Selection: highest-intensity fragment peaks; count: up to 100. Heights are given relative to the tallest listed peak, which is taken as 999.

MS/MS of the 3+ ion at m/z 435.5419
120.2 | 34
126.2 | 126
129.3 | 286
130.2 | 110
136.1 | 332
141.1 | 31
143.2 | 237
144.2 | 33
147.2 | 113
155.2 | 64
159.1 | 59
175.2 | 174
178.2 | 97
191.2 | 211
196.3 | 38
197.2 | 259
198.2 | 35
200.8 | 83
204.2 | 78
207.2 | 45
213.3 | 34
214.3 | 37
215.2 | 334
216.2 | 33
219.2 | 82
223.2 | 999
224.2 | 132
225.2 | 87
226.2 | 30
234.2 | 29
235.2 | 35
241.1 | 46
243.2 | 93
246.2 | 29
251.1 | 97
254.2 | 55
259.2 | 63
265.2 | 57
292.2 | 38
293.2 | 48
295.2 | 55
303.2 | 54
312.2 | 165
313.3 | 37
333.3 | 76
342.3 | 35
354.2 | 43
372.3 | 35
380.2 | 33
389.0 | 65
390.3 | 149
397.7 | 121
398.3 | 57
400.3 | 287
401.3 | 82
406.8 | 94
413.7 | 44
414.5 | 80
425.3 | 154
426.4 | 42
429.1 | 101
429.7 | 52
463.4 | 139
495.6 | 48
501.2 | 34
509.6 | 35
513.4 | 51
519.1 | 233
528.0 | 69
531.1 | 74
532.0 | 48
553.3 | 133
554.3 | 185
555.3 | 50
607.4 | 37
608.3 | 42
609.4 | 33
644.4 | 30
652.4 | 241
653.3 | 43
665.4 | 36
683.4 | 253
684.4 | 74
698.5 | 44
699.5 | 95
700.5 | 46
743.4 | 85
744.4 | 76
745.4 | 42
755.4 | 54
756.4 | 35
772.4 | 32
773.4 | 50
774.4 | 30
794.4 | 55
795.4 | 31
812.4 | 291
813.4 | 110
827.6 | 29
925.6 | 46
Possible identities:
1. SYELEEELHR (confidence 0.99)
Formula: C56H85N15O21
Calculated monoisotopic mass: 1303.6044 Da
Bond coverage: 8 of 9
Neutral mass: 1303.604 Da
Residues the ladder does not order: S1-Y2
Ions assigned: Imm-Y = 136.1, y1 = 175.2, a2 = 223.2, b2 = 251.1, y2-NH3 = 295.2, y2 = 312.2, y5++ = 342.3, b3 = 380.2, y6-H2O++ = 397.7, y6++ or y9+++ = 406.8, y3 = 425.3, y3 isotope = 426.4, y7++ = 463.4, y4 = 554.3, y4 isotope = 555.3, y5 = 683.4, y5 isotope = 684.4, y6 = 812.4, y6 isotope = 813.4, y7 = 925.6

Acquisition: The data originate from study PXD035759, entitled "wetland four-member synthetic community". Recorded for this sample: organism: Ruminiclostridium cellulolyticum + Desulfovibrio vulgaris + Methanospirillum hungatei + Methanosaeta concilii; strain: H10 + Hildenborough + JF-1 + GP6; material: cells (quad-culture cell pellet); medium: modified VM medium with 10 g/L cellulose. Protein cleavage by trypsin. Spectra from LTQ Orbitrap Elite, fragmentation method HCD. Low-resolution MS/MS; allow 0.5 m/z on fragment masses.